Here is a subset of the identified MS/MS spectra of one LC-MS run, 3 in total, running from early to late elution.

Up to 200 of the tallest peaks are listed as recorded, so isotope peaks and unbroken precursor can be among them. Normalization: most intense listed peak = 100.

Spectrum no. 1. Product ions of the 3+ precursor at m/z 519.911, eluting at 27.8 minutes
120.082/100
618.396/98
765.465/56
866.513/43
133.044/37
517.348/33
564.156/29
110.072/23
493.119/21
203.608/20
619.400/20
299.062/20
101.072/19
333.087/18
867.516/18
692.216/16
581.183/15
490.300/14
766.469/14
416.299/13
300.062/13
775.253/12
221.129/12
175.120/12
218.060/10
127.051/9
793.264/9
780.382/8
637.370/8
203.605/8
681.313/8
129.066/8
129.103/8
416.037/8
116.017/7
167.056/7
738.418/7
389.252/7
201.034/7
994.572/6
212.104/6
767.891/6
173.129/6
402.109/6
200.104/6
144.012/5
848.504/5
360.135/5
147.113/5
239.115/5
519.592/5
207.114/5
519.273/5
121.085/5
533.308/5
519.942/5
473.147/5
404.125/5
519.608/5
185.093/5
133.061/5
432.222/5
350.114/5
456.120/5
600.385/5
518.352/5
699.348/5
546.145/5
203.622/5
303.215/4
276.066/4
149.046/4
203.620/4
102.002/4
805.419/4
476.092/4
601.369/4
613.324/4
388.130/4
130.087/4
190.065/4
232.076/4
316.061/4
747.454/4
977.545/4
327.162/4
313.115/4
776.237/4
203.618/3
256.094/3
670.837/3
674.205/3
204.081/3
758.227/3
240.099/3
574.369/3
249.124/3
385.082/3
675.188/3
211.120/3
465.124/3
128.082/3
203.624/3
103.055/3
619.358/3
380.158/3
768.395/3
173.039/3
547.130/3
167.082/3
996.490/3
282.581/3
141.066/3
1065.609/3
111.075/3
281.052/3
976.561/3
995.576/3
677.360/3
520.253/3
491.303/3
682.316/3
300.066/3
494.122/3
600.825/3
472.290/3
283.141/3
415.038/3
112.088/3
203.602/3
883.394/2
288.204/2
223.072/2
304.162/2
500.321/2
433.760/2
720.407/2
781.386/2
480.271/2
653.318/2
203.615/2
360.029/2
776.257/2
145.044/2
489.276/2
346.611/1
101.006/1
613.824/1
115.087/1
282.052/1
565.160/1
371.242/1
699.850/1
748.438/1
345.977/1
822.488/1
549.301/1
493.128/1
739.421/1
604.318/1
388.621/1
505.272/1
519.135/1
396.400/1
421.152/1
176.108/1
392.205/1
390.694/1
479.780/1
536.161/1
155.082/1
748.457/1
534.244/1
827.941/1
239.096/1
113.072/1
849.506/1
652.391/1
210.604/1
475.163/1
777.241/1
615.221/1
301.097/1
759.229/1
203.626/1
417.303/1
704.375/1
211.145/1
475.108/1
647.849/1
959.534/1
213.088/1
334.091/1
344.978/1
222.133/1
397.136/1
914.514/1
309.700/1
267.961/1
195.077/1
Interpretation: C(+57.02)GDC(+57.02)AQTFTTLRK - 99%
Modified residues: carbamidomethylation on C1 and carbamidomethylation on C4
Explained intensity: 60%
Order not fixed by the main ion series: none
Fragment ions: [(101.072, "imm Q"), (112.088, "imm R-NH3"), (120.082, "imm F"), (121.085, "imm F isotope"), (129.103, "y1-H2O"), (130.087, "y1-NH3"), (133.044, "a1"), (147.113, "y1"), (190.065, "a2"), (200.104, "internal AQ"), (204.081, "internal C(+57.02)A-CO"), (218.060, "b2"), (221.129, "internal TF-CO"), (222.133, "internal TF-CO isotope"), (232.076, "internal C(+57.02)A"), (249.124, "internal TF"), (276.066, "internal DC(+57.02)"), (303.215, "y2"), (309.700, "y5++"), (333.087, "b3"), (334.091, "b3 isotope"), (360.135, "internal C(+57.02)AQ"), (371.242, "internal TLR"), (404.125, "internal GDC(+57.02)A"), (416.299, "y3"), (417.303, "y3 isotope"), (433.760, "y7++"), (465.124, "a4"), (472.290, "internal TTLR"), (475.108, "b4-H2O"), (475.163, "internal DC(+57.02)AQ"), (489.276, "y8-NH3++"), (493.119, "b4"), (494.122, "b4 isotope"), (500.321, "y4-NH3"), (517.348, "y4"), (518.352, "y4 isotope"), (533.308, "y9++"), (536.161, "a5"), (546.145, "b5-H2O"), (564.156, "b5"), (565.160, "b5 isotope"), (600.385, "y5-H2O"), (601.369, "y5-NH3"), (604.318, "y10-H2O++"), (613.324, "y10++"), (613.824, "y10++ isotope"), (618.396, "y5"), (619.400, "y5 isotope"), (670.837, "y11++"), (674.205, "b6-H2O"), (675.188, "b6-NH3"), (692.216, "b6"), (699.348, "y12++"), (699.850, "y12++ isotope"), (747.454, "y6-H2O"), (748.438, "y6-NH3"), (748.457, "y6-H2O isotope"), (765.465, "y6"), (766.469, "y6 isotope"), (775.253, "b7-H2O"), (776.237, "b7-NH3"), (776.257, "b7-H2O isotope"), (777.241, "b7-NH3 isotope"), (793.264, "b7"), (848.504, "y7-H2O"), (849.506, "y7-H2O isotope"), (866.513, "y7"), (867.516, "y7 isotope"), (976.561, "y8-H2O"), (977.545, "y8-NH3"), (994.572, "y8"), (995.576, "y8 isotope"), (1065.609, "y9")]

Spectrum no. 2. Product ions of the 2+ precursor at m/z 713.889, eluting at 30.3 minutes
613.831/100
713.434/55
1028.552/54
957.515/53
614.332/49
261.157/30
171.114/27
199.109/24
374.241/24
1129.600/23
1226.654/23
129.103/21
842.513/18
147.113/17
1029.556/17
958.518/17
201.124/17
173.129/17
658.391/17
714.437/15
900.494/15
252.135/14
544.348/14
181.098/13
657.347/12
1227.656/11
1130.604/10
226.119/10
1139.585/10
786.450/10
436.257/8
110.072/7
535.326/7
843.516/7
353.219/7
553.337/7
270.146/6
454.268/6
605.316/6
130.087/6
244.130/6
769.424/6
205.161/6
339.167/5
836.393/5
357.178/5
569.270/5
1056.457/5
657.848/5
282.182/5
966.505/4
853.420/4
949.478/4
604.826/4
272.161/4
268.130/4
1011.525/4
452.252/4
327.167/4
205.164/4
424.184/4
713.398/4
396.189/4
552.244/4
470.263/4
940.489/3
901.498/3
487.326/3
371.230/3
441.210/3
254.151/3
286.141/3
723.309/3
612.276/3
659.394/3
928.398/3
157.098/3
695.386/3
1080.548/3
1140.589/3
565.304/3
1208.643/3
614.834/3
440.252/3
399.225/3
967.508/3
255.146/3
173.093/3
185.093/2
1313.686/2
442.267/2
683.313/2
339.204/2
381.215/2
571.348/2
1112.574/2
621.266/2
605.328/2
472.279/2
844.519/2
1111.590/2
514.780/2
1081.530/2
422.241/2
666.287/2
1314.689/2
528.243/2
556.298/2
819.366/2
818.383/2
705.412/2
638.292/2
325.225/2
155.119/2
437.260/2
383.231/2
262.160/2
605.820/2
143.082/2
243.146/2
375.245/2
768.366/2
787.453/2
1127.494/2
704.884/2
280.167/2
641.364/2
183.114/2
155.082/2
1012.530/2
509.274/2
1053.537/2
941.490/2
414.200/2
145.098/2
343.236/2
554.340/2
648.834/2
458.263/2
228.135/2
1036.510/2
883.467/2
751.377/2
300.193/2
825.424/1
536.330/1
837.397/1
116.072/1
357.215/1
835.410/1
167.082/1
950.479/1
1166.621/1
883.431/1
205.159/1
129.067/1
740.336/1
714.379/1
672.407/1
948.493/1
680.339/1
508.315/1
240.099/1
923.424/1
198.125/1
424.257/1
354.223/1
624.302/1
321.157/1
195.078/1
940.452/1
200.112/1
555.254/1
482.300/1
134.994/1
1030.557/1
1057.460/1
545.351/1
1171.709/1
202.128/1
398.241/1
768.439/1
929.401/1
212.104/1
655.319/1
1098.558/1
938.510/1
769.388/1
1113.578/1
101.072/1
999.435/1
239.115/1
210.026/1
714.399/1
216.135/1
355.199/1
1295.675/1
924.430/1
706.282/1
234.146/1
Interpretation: ISPTAGNQNGLLNK - 99%
Modified residues: none
Explained intensity: 71%
Order not fixed by the main ion series: none
Fragment ions: [(101.072, "imm Q"), (129.067, "internal AG"), (129.103, "y1-H2O"), (130.087, "y1-NH3"), (145.098, "internal TA-CO"), (147.113, "y1"), (155.082, "internal TA-H2O"), (157.098, "internal SP-CO"), (167.082, "internal SP-H2O"), (171.114, "internal GL"), (173.093, "internal TA"), (173.129, "a2"), (181.098, "internal PT-H2O"), (183.114, "b2-H2O"), (185.093, "internal SP"), (199.109, "internal PT"), (200.112, "internal PT isotope"), (201.124, "b2"), (202.128, "b2 isotope"), (228.135, "internal LN"), (243.146, "y2-H2O"), (244.130, "y2-NH3"), (252.135, "internal PTA-H2O"), (261.157, "y2"), (262.160, "y2 isotope"), (268.130, "internal SPT-H2O"), (270.146, "internal PTA"), (280.167, "b3-H2O"), (286.141, "internal SPT"), (327.167, "internal PTAG"), (357.178, "internal SPTA"), (357.215, "y3-NH3"), (371.230, "a4"), (374.241, "y3"), (375.245, "y3 isotope"), (381.215, "b4-H2O"), (398.241, "internal NGLL"), (399.225, "b4"), (441.210, "internal PTAGN"), (442.267, "a5"), (452.252, "b5-H2O"), (470.263, "b5"), (487.326, "y4"), (509.274, "b6-H2O"), (514.780, "y10++"), (544.348, "y5"), (545.351, "y5 isotope"), (556.298, "y11-H2O++"), (565.304, "y11++"), (569.270, "internal PTAGNQ"), (604.826, "y12-H2O++"), (605.316, "y12-NH3++"), (605.328, "y12-H2O++ isotope"), (605.820, "y12-NH3++ isotope"), (613.831, "y12++"), (614.332, "y12++ isotope"), (614.834, "y12++ 2nd isotope"), (624.302, "b7-NH3"), (641.364, "y6-NH3"), (648.834, "y13-NH3++"), (657.347, "y13++"), (657.848, "y13++ isotope"), (658.391, "y6"), (659.394, "y6 isotope"), (704.884, "precursor-H2O++"), (751.377, "b8-H2O"), (769.388, "b8"), (769.424, "y7-NH3"), (786.450, "y7"), (787.453, "y7 isotope"), (883.431, "b9"), (883.467, "y8-NH3"), (900.494, "y8"), (901.498, "y8 isotope"), (923.424, "b10-NH3"), (924.430, "b10-NH3 isotope"), (940.452, "b10"), (940.489, "y9-NH3"), (941.490, "y9-NH3 isotope"), (957.515, "y9"), (958.518, "y9 isotope"), (1011.525, "y10-NH3"), (1012.530, "y10-NH3 isotope"), (1028.552, "y10"), (1029.556, "y10 isotope"), (1030.557, "y10 2nd isotope"), (1036.510, "b11-NH3"), (1053.537, "b11"), (1111.590, "y11-H2O"), (1112.574, "y11-NH3"), (1113.578, "y11-NH3 isotope"), (1129.600, "y11"), (1130.604, "y11 isotope"), (1166.621, "b12"), (1208.643, "y12-H2O"), (1226.654, "y12"), (1227.656, "y12 isotope"), (1295.675, "y13-H2O"), (1313.686, "y13"), (1314.689, "y13 isotope")]

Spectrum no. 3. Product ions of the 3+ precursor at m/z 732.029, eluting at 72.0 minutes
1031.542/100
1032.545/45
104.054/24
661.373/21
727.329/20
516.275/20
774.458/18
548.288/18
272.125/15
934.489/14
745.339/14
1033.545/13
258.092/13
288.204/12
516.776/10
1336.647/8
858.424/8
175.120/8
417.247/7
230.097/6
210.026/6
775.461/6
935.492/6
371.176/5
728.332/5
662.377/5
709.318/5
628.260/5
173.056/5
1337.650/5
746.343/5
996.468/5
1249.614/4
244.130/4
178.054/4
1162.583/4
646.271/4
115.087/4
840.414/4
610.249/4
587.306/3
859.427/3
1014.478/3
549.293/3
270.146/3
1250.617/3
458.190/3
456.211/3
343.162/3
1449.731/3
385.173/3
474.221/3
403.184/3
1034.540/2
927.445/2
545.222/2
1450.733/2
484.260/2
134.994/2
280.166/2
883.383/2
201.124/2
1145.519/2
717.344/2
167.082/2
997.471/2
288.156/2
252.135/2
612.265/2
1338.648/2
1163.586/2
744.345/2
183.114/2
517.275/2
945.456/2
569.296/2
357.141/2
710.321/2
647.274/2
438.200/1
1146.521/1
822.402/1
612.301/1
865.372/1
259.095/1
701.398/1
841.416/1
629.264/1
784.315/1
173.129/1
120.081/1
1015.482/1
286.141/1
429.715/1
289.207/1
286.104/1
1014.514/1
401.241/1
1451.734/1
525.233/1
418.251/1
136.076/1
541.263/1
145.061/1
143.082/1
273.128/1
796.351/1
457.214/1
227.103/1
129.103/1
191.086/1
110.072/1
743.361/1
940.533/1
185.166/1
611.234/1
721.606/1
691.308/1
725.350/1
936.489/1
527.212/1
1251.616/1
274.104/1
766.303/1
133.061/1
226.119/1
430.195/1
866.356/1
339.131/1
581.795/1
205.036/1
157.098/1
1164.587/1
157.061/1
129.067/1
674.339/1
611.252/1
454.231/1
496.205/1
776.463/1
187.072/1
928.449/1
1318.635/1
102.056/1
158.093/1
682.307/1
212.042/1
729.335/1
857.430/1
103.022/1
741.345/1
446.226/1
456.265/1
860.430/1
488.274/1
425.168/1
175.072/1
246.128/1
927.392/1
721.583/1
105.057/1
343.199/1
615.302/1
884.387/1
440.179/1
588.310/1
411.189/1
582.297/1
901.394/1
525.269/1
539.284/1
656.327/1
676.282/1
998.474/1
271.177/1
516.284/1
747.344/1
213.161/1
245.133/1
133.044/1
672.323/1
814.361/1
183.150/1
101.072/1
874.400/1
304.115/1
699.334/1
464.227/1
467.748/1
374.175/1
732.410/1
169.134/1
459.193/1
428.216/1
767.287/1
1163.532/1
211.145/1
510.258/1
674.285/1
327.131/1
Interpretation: DGVADSTVISSMPC(+57.02)LLMELR - 99%
Modified residues: carbamidomethylation on C14
Explained intensity: 82%
Order not fixed by the main ion series: D1-G2
Fragment ions: [(102.056, "imm E"), (104.054, "imm M"), (105.057, "imm M isotope"), (129.103, "internal GV-CO"), (133.044, "imm C(cam)"), (145.061, "a2"), (157.061, "internal SS-H2O"), (157.098, "internal GV"), (158.093, "y1-NH3"), (173.056, "b2"), (173.129, "internal TV-CO"), (175.072, "internal SS"), (175.120, "y1"), (183.114, "internal TV-H2O"), (185.166, "internal VI-CO"), (187.072, "internal AD"), (201.124, "internal TV"), (213.161, "internal VI"), (230.097, "internal PC(+57.02)-CO"), (244.130, "a3"), (245.133, "internal LM"), (258.092, "internal PC(+57.02)"), (259.095, "internal PC(+57.02) isotope"), (270.146, "internal STV-H2O"), (271.177, "y2-NH3"), (272.125, "b3"), (273.128, "b3 isotope"), (274.104, "internal ADS"), (286.104, "internal DST-H2O"), (286.141, "internal VAD"), (288.156, "internal STV"), (288.204, "y2"), (289.207, "y2 isotope"), (304.115, "internal DST"), (343.162, "b4"), (371.176, "internal PC(+57.02)L"), (374.175, "internal LME"), (401.241, "internal STVI"), (403.184, "internal DSTV"), (417.247, "y3"), (418.251, "y3 isotope"), (430.195, "a5"), (440.179, "b5-H2O"), (458.190, "b5"), (459.193, "b5 isotope"), (467.748, "y7++"), (484.260, "internal PC(+57.02)LL"), (516.275, "y8++"), (516.776, "y8++ isotope"), (517.275, "y8++ 2nd isotope"), (527.212, "b6-H2O"), (545.222, "b6"), (548.288, "y4"), (549.293, "y4 isotope"), (581.795, "y9++"), (582.297, "y9++ isotope"), (615.302, "internal PC(+57.02)LLM"), (628.260, "b7-H2O"), (629.264, "b7-H2O isotope"), (646.271, "b7"), (647.274, "b7 isotope"), (661.373, "y5"), (662.377, "y5 isotope"), (717.344, "a8"), (727.329, "b8-H2O"), (728.332, "b8-H2O isotope"), (729.335, "b8-H2O 2nd isotope"), (744.345, "internal PC(+57.02)LLME"), (745.339, "b8"), (746.343, "b8 isotope"), (747.344, "b8 2nd isotope"), (774.458, "y6"), (775.461, "y6 isotope"), (776.463, "y6 2nd isotope"), (840.414, "b9-H2O"), (841.416, "b9-H2O isotope"), (858.424, "b9"), (859.427, "b9 isotope"), (860.430, "b9 2nd isotope"), (927.445, "b10-H2O"), (928.449, "b10-H2O isotope"), (934.489, "y7"), (935.492, "y7 isotope"), (936.489, "y7 2nd isotope"), (945.456, "b10"), (1014.478, "b11-H2O"), (1014.514, "y8-NH3"), (1015.482, "b11-H2O isotope"), (1031.542, "y8"), (1032.545, "y8 isotope"), (1033.545, "y8 2nd isotope"), (1034.540, "y8 3rd isotope"), (1145.519, "b12-H2O"), (1146.521, "b12-H2O isotope"), (1162.583, "y9"), (1163.532, "b12"), (1163.586, "y9 isotope"), (1164.587, "y9 2nd isotope"), (1249.614, "y10"), (1250.617, "y10 isotope"), (1251.616, "y10 2nd isotope"), (1318.635, "y11-H2O"), (1336.647, "y11"), (1337.650, "y11 isotope"), (1338.648, "y11 2nd isotope"), (1449.731, "y12"), (1450.733, "y12 isotope"), (1451.734, "y12 2nd isotope")]

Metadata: The origin of the sample is Homo sapiens. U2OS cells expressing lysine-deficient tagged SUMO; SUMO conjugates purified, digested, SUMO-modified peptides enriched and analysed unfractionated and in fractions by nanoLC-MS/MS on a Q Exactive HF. Experimental condition: strain: U2OS; material: cells; method: Q Exactive HF; fraction: F2. The proteins had been digested by trypsin. For these spectra the fragmentation method was HCD.